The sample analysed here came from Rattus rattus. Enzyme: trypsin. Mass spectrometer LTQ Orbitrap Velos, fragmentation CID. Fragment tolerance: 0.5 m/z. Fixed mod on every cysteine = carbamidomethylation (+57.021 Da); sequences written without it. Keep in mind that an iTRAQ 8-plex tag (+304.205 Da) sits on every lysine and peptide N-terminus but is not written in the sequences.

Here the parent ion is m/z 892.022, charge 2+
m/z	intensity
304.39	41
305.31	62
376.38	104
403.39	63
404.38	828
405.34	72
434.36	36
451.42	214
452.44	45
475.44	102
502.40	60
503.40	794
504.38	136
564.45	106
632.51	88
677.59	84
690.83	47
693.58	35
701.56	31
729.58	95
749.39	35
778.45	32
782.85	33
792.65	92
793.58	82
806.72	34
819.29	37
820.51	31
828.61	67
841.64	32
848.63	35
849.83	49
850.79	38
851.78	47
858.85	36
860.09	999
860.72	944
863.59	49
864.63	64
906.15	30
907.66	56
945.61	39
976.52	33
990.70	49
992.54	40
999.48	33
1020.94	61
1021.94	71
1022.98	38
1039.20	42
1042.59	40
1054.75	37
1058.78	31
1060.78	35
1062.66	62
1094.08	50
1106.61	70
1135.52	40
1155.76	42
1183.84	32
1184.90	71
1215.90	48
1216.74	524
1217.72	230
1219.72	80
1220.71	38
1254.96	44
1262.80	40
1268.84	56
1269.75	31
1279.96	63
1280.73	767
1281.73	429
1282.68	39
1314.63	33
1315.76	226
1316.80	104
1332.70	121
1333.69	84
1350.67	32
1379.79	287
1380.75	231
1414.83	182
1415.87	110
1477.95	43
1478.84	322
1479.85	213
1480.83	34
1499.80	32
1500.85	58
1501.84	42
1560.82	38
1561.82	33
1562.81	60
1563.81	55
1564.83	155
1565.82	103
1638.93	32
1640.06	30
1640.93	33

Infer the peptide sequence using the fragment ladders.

The precursor, m/z 892.022 with charge state 2+, has neutral mass 1782.029 Da.

From the C-terminus, the y series, with water plus one proton (19.018) as its origin:
y1 451.42: +432.40 = K(+304.21)
y2 564.45: +113.03 = L/I
y3 677.59: +113.14 = L/I
y5 907.66: +230.07 = tentatively D + D, or E + T, or M + V, order unknown
y6 1054.75: +147.09 = perhaps F, or M(+15.99)
y7 1183.84: +129.09 = E
y8 1280.73: +96.89 = P
y9 1379.79: +99.06 = V
End of the y ladder to MH+: 403.25 = V with the terminal +304.21

b ladder, starting at 1.007 for a proton, read from the N-terminus:
b1 404.38: +403.37 = V with the terminal +304.21
b2 503.40: +99.02 = V
b4 729.58: +226.18 = tentatively E + P, or L/I + L/I, order unknown
b 1106.61: +377.03 = residues left unassigned
b 1219.72: +113.11 = L/I
b 1332.70: +112.98 = L/I
Remainder from the last b ion to MH+ minus water: 432.33 = K(+304.21)

Partial sequence: VVPE<147.09><230.07>LLK. Mass does not tell L from I, so L stands for either.

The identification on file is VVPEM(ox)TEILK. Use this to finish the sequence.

M(ox) weighs 147.035, for the gap of 147.09.
TE weighs 230.090, for the gap of 230.07.
The whole peptide comes to 1782.042 Da, against 1782.029 measured.

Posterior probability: 99%
Fragment ions: 376.38 (a1) | 404.38 (b1) | 405.34 (b1 isotope) | 434.36 (y1-NH3) | 451.42 (y1) | 452.44 (y1 isotope) | 475.44 (a2) | 503.40 (b2) | 504.38 (b2 isotope) | 564.45 (y2) | 677.59 (y3) | 701.56 (a4) | 729.58 (b4) | 907.66 (y5) | 1054.75 (y6) | 1106.61 (b7) | 1183.84 (y7) | 1219.72 (b8) | 1220.71 (b8 isotope) | 1262.80 (y8-H2O) | 1280.73 (y8) | 1281.73 (y8 isotope) | 1315.76 (b9-NH3) | 1316.80 (b9-NH3 isotope) | 1332.70 (b9) | 1333.69 (b9 isotope) | 1379.79 (y9) | 1380.75 (y9 isotope)